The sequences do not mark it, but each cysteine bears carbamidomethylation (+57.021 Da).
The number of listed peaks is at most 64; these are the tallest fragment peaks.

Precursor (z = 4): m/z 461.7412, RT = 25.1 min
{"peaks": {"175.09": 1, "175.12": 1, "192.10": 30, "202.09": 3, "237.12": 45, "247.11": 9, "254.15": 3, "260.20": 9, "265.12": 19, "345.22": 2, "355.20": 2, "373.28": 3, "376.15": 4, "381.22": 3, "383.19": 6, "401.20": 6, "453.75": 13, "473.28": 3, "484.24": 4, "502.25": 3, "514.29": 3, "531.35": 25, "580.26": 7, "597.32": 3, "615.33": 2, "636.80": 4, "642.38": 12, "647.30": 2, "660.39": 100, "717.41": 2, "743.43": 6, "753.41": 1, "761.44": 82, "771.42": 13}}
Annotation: b10++ = 580.26; b11++ = 636.80; y4 = 473.28; y3 = 345.22; y1 = 175.12
Assignment: FDGRGEPREDLVQVAR
Probability correct: 90%
PTMs: none | Molecular formula: C78H126N26O26 | Precursor mass error: +1.1 ppm | Matched intensity: 4% | Bonds covered: 5 of 15 | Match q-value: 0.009 | Source protein: RNA polymerase sigma-F factor (MSMEG_1804, A0QTD8) | Order not shown by the fragments: F1-D10, V14-A15

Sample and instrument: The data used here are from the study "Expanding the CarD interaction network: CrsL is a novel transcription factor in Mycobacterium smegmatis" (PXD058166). The sample comes from Mycolicibacterium smegmatis. Recorded for this sample: material: cells; genotype: CarD-FLAG; treatment: anhydrotetracycline induction; dose: 1 ng/mL anhydrotetracycline; time: exponential phase (6 h); medium: Middlebrook 7H9 with 0.2% glycerol and 0.05% Tween 80; extract: anti-FLAG immunoprecipitation eluate. Peptides were generated by digestion with trypsin. Fragmentation was carried out by HCD, with Orbitrap Fusion Lumos as the instrument.